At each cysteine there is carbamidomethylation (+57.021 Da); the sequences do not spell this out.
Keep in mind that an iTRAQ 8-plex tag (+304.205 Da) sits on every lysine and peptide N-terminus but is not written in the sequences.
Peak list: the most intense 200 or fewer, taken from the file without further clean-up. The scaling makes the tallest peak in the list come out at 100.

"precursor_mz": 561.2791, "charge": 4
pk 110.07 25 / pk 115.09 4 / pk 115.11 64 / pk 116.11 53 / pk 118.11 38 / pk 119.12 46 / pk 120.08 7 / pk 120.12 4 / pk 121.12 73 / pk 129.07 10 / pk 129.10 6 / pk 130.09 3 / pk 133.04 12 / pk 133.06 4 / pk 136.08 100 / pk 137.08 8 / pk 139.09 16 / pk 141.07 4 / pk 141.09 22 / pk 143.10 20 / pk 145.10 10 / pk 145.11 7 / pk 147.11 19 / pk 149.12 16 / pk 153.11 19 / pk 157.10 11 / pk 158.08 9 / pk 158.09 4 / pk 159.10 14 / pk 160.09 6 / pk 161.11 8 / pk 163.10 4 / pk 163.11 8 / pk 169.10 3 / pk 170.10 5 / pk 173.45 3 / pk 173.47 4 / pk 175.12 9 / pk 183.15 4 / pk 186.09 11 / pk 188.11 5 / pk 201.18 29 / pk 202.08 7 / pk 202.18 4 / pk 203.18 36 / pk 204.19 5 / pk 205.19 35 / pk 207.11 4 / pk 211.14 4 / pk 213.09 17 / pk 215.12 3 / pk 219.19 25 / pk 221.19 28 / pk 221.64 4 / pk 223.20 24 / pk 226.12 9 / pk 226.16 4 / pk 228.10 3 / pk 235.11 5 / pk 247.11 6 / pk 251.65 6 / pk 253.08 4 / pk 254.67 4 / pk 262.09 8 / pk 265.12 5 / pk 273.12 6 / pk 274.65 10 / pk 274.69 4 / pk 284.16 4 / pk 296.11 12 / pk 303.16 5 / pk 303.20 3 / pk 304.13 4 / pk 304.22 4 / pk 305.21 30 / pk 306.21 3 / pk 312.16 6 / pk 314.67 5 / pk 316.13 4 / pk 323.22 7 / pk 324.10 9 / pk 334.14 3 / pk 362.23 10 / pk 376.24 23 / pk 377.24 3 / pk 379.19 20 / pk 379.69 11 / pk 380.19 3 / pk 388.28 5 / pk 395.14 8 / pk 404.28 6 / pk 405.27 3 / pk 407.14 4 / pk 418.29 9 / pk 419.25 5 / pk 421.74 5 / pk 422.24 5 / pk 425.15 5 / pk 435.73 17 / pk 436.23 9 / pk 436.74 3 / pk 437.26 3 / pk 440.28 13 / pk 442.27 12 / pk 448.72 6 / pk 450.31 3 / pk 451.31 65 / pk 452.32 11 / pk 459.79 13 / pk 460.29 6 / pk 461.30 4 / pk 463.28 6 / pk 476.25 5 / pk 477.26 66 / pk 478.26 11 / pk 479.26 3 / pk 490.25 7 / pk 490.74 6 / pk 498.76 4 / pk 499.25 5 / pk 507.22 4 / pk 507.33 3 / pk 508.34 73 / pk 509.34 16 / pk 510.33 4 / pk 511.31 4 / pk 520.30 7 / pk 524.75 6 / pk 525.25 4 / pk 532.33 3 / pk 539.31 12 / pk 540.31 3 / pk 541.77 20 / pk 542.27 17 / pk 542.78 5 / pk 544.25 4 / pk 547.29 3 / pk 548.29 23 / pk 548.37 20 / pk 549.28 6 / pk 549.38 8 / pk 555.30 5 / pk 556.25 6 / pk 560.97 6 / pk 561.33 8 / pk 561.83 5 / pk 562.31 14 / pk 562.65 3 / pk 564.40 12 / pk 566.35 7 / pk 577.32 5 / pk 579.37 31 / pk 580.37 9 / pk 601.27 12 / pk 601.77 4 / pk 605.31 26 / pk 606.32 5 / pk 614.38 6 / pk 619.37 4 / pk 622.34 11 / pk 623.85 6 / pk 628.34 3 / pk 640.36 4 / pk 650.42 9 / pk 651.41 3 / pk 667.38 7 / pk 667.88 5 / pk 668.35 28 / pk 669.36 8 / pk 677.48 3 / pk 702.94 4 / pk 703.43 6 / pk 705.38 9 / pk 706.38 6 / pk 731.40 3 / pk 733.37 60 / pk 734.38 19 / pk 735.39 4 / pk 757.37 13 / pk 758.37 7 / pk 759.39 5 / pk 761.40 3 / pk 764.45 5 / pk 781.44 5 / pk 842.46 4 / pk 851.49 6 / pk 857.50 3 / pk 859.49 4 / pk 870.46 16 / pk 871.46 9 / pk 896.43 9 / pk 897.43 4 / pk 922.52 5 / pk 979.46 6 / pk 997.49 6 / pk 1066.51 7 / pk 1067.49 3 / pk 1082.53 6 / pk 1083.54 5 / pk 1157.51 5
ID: GDAGQYTCYASNAAGK
Confidence: almost certain
Not ruled out: none close
Theoretical neutral mass: 2241.0946 Da
Error: -3.2 ppm
Intensity explained: 42%
Cleavages seen: 15 of 15
Residues whose order the peaks leave open: none
Peak annotations:
ion	m/z
y1	451.31
y1^2+	226.16
y2	508.34
y2^2+	254.67
y3	579.37
y4	650.42
y5	764.45
y6	851.49
y7	922.52
b1	362.23
b2	477.26
b3	548.29
b4	605.31
b5	733.37
b6	896.43
b7	997.49
b8	1157.51
b7-18	979.46
a3	520.30
a4	577.32
int ASN	273.12
int CYA	395.14
imm(C(cam))	133.04
imm(Y)	136.08
intact tag	305.21
reporter	115.11
reporter	116.11
reporter	118.11
reporter	119.12
reporter	120.12
reporter	121.12
imm(Y) isotope	137.08
intact tag isotope	306.21
y1 isotope	452.32
b2 isotope	478.26
b2 2nd isotope	479.26
y2 isotope	509.34
y3 isotope	580.37
b4 isotope	606.32
b5 isotope	734.38
b6 isotope	897.43

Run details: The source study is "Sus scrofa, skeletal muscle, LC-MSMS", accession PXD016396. The sample derives from Sus scrofa domesticus. The peptides result from digestion with trypsin. For these measurements the instrument was Orbitrap Fusion and fragmentation was done by HCD.